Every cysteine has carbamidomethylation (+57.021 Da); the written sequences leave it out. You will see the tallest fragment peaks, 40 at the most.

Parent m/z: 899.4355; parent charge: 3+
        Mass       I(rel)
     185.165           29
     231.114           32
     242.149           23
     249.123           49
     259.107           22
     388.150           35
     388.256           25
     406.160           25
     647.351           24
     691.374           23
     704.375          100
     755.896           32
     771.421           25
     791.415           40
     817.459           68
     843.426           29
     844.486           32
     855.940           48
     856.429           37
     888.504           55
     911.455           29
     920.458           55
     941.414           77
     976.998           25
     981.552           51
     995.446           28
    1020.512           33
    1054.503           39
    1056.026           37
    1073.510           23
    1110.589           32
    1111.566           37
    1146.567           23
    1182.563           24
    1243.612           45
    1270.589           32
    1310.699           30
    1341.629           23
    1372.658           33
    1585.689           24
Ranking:
1) EFEMSNLQSKIEDEQALGMQLQK (90%)
Modified residues: none | Monoisotopic mass: 2695.2833 Da | Matched intensity: 29% | Backbone bonds with an ion: 6 of 22 | Precursor neutral mass: 2695.285 Da
Marked peaks:
y6: 704.375
y7: 817.459
y8: 888.504
a2: 249.123
b3-H2O: 388.150
b3: 406.160
y3: 388.256
y5: 647.351
internal ALG: 242.149
b2-H2O: 259.107

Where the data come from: The sample under study is from Mus musculus. Protease: trypsin. Fragmentation by HCD; spectra measured on Q Exactive HF.